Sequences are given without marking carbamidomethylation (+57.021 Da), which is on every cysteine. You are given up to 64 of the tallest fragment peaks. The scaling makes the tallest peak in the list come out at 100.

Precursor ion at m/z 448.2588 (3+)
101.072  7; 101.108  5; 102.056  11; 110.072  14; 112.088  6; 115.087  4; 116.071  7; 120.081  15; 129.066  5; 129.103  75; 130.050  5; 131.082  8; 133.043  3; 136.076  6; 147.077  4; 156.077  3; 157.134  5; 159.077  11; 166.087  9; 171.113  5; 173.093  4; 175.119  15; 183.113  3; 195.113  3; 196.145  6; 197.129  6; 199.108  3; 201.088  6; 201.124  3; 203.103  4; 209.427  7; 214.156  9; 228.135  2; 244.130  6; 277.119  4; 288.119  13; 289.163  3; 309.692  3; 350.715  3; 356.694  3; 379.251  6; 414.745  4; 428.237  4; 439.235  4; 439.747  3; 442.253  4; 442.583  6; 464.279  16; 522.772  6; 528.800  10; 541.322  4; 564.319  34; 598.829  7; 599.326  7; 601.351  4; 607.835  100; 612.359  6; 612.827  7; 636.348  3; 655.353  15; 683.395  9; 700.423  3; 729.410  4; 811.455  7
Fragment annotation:
175.119  y1 +R
289.163  y2 +N
700.423  y6
350.715  y6++
414.745  y7++ +Q
464.279  y8++ +V
528.800  y9++ +E
564.319  y10++ +A
607.835  y11++ +S
428.237  y3-NH3
541.322  y4-NH3
612.359  y5-NH3
683.395  y6-NH3
811.455  y7-NH3
598.829  y11-H2O++
599.326  y11-NH3++
199.108  b2-NH3
101.108  a1
442.253  p-H2O+++
442.583  p-NH3+++
131.082  SA-CO internal
159.077  SA internal
173.093  AE-CO internal
201.088  AE internal
228.135  VQ internal
288.119  SAE internal
101.072  Imm-Q
102.056  Imm-E
112.088  Imm-R-NH3
Top hit: KSAEVQAALRNR (confidence 0.99)
Modified residues: none
Formula: C55H99N21O18
Precursor mass error: +5.1 ppm
Explained intensity: 54%
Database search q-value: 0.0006
Precursor neutral mass: 1341.755 Da
Residues whose order the peaks leave open: A7-R10

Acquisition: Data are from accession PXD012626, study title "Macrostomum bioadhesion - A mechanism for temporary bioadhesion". This sample is of Macrostomum lignano origin. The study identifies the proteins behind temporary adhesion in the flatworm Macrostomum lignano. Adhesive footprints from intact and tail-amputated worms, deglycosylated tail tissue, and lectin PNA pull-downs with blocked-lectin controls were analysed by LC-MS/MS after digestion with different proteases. Sample details: strain: DV1; material: tail tissue; extract: deglycosylated. The protease here was Lys-N. MS2 spectra: HCD, acquired on Q Exactive.